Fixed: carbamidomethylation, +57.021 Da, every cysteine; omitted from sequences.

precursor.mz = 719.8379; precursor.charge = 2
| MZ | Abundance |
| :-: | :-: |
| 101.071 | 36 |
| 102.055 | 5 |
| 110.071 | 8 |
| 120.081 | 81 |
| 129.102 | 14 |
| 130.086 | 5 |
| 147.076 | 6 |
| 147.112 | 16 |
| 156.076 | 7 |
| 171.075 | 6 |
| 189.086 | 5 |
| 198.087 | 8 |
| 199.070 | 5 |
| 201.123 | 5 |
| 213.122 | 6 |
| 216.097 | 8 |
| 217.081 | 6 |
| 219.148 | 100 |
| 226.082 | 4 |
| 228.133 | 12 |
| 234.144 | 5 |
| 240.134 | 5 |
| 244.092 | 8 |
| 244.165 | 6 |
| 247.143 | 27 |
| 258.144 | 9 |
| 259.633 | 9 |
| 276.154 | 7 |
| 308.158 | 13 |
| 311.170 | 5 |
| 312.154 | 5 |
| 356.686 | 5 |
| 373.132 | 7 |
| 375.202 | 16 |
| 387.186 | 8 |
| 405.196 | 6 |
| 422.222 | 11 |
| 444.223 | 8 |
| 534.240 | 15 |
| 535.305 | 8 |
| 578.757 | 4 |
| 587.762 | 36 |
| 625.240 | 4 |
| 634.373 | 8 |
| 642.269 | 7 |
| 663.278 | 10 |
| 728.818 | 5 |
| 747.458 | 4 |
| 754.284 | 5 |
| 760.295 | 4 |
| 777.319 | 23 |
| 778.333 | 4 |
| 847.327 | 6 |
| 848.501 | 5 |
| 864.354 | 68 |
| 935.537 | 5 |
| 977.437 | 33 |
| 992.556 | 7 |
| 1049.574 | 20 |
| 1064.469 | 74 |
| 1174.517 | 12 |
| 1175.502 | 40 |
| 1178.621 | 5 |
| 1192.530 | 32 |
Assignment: FVQSLSNEEEEK (confident)
Elemental formula: C61H95N15O25 | Precursor mass error: -0.8 ppm | Intensity explained: 78% | Bond coverage: 10 of 11 | Protein match: Trichohyalin-like isoform X1 (LOC116302387, A0A6P8IMB6) | Protein positions: 2082-2093
Fragment matches:
- 147.112: y1
- 276.154: y2
- 405.196: y3
- 534.240: y4
- 663.278: y5
- 777.319: y6
- 864.354: y7
- 977.437: y8
- 1064.469: y9
- 1192.530: y10
- 247.143: b2
- 375.202: b3
- 129.102: y1-H2O
- 130.086: y1-NH3
- 258.144: y2-H2O
- 387.186: y3-H2O
- 760.295: y6-NH3
- 847.327: y7-NH3
- 1174.517: y10-H2O
- 1175.502: y10-NH3
- 587.762: y10-H2O++
- 444.223: b4-H2O
- 219.148: a2
- 198.087: internal QS-H2O
- 201.123: internal SL
- 216.097: internal QS
- 226.082: internal NE-H2O
- 228.133: internal VQ
- 244.092: internal NE
- 373.132: internal NEE
- 101.071: immonium Q
- 102.055: immonium E
- 120.081: immonium F

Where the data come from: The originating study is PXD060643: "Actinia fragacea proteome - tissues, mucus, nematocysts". Sample from Actinia fragacea. Experimental condition: extract: SDT buffer protein extract, trypsin digest. The digestion used trypsin. Spectra from Q Exactive HF.